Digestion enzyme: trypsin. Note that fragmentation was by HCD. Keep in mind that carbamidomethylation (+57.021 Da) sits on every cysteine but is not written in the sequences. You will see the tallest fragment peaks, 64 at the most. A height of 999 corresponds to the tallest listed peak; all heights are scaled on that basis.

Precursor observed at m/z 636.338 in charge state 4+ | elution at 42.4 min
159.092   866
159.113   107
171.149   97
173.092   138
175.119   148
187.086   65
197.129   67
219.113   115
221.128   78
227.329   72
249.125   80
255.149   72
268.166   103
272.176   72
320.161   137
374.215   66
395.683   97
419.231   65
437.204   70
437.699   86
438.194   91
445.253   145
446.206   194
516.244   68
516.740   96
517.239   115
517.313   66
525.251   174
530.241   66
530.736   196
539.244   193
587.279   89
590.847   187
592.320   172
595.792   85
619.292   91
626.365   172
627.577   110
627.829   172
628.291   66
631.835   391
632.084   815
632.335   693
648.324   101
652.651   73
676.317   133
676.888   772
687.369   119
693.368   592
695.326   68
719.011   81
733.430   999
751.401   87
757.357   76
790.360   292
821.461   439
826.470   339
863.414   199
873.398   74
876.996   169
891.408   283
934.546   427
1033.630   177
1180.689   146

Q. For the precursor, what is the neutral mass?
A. 2541.323 Da, calculated as (m/z − 1.00728) × 4.

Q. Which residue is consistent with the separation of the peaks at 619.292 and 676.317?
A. Between the peaks lies a gap of 57.025, matching glycine (G), for which the residue mass is 57.021.

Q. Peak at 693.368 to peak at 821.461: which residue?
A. A residue mass of 128.095, that of lysine (K), matches the observed gap of 128.093.

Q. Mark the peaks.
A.
159.09,W immonium
173.09,internal TA
175.12,y1
219.11,internal AF
221.13,internal TF-CO
249.13,internal TF
320.16,internal TAF
374.22,y3
395.68,b7²⁺
419.23,internal TAFV
437.20,b8-H2O²⁺
437.70,b8-NH3²⁺
445.25,y4
446.21,b8²⁺
517.31,y9²⁺
530.24,b9-H2O²⁺
530.74,b9-NH3²⁺
539.24,b9²⁺
587.28,b10-NH3²⁺
590.85,y10²⁺
592.32,y5
595.79,b10²⁺
619.29,b5
626.37,y11²⁺
631.84,precursor-H2O⁴⁺
632.08,precursor-NH3⁴⁺
632.34,precursor-NH3⁴⁺ M+1
648.32,a6
676.32,b6
676.89,y12²⁺
693.37,y6
733.43,y13²⁺
790.36,b7
821.46,y7
826.47,y14²⁺
863.41,a8
873.40,b8-H2O
877.00,y15²⁺
891.41,b8
934.55,y8
1180.69,y10

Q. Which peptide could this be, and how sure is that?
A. YGRNQGNTWLTAFVLKTFAQAR, probability 99%

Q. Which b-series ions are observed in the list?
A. b5, b6, b7, b8, b9 and b10.

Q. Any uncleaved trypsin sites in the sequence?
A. 2, on the C-terminal side of R3 and K16.

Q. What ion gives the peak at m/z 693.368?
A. The peak at m/z 693.368 is the ion y6, which here means the last 6 residues (TFAQAR), charge 1+.

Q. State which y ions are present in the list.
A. y1, y3, y4, y5, y6, y7, y8, y9, y10, y11, y12, y13, y14 and y15.